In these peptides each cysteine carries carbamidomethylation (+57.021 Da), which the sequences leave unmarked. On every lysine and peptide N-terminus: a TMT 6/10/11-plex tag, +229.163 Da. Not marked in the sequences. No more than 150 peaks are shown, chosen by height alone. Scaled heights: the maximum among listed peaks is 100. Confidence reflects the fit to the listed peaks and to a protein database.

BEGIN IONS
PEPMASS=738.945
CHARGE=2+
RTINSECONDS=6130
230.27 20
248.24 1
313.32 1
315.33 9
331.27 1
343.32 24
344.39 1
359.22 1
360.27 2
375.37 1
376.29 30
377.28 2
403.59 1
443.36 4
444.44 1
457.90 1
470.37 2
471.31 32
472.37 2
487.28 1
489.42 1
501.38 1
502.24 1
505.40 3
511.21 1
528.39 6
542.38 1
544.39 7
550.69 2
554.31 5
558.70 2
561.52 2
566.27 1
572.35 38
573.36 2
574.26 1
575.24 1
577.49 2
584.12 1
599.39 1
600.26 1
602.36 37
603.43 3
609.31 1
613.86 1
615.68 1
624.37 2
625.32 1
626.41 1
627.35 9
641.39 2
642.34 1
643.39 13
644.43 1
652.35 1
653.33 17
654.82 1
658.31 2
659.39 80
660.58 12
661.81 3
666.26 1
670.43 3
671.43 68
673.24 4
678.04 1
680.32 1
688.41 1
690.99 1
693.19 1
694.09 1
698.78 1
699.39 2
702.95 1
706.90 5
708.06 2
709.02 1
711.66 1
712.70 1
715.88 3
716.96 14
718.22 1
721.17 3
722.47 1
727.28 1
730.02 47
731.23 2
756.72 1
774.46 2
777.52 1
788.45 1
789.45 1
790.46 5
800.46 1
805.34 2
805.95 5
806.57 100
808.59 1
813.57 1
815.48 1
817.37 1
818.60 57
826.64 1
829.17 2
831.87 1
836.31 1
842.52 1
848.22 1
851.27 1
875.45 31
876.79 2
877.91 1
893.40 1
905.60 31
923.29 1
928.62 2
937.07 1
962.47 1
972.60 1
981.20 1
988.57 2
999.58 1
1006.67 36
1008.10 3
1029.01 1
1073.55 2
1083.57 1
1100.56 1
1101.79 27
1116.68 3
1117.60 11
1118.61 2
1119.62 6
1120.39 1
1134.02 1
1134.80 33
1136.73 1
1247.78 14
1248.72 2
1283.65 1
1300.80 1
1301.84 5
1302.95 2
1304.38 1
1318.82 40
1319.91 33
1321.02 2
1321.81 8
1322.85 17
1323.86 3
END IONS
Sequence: LQTVFGPEK (prob. 99%)
Modifications: only the fixed ones
Backbone bonds with an ion: 8 of 8
Organism: Paratrimastix pyriformis
Residues the ladder does not order: none
Peak labels: 806.57 y5+, 659.39 y4+, 671.43 b4+, 818.60 b5+, 730.02 precursor-H2O++, 572.35 b3+, 602.36 y3+, 1006.67 y7+, 1134.80 y8+, 471.31 b2+, 905.60 y6+, 875.45 b6+, 376.29 y1+, 1101.79 b8+, 343.32 b1+, 653.33 b4-H2O+, 643.39 a4+, 660.58 y4+ iso1, 1117.60 y8-NH3+, 315.33 a1+, 544.39 a3+, 554.31 b3-H2O+, 790.46 a5+, 443.36 a2+, 505.40 y2+, 1116.68 y8-H2O+, 603.43 y3+ iso1, 1118.61 y8-NH3+ iso1, 573.36 b3+ iso1, 988.57 y7-H2O+, 641.39 y4-H2O+, 377.28 y1+ iso1, 472.37 b2+ iso1, 642.34 y4-H2O+ iso1

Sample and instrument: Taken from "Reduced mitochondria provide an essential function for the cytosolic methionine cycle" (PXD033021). Sample organism: Paratrimastix pyriformis. The sample: material: cells; tmt channels: differential centrifugation subcellular fractions (LOPIT). The digest was prepared with trypsin. Note that the data were acquired on Orbitrap Fusion with CID fragmentation. MS2 resolution: low (0.5 m/z tolerance).